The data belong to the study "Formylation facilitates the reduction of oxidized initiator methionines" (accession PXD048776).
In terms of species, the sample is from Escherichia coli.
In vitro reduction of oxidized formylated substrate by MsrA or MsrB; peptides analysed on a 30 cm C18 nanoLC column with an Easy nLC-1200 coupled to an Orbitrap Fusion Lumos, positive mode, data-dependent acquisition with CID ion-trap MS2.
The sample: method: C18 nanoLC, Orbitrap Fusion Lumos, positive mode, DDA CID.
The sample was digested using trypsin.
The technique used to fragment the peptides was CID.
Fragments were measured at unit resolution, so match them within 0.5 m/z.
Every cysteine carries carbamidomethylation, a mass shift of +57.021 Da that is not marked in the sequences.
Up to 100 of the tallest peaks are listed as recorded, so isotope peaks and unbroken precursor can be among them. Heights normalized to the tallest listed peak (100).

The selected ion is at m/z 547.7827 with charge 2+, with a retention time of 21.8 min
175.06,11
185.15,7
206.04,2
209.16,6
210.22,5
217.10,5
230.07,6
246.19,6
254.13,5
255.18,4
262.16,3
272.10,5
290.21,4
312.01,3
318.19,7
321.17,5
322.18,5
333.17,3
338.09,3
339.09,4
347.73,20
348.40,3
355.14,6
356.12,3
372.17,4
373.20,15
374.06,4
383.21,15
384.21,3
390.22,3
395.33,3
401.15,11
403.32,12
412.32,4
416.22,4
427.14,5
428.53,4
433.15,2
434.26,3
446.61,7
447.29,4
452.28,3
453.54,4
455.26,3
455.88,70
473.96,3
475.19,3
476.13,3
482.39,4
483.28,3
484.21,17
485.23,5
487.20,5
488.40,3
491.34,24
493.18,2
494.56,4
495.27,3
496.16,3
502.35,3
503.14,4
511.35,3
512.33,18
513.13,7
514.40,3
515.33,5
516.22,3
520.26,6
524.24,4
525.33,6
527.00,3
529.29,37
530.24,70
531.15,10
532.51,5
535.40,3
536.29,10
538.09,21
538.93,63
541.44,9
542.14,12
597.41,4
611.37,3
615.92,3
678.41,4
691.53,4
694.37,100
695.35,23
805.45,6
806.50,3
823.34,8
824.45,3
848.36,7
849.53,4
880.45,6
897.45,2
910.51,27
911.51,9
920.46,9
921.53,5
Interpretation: LASEPIGHDR
Chance of being right: 99%
PTMs: none; Formula: C46H75N15O16; Calculated monoisotopic mass: 1093.5516 Da; Share of listed intensity explained: 51%; Backbone bonds with an ion: 8 of 9; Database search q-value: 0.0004; Taxon: Escherichia coli; Precursor neutral mass: 1093.551 Da
Ion assignments: 175.06 = y1, 290.21 = y2, 427.14 = y3, 484.21 = y4, 694.37 = y6, 347.73 = y6^2, 823.34 = y7, 910.51 = y8, 455.88 = y8^2, 491.34 = y9^2, 185.15 = b2, 401.15 = b4, 611.37 = b6, 920.46 = b9, 254.13 = b3-18, 383.21 = b4-18, 373.20 = a4, 403.32 = b8^2 or y7-18^2, 538.93 = precursor-18^2, 384.21 = b4-18 iso1, 485.23 = y4 iso1, 695.35 = y6 iso1, 824.45 = y7 iso1, 911.51 = y8 iso1, 921.53 = b9 iso1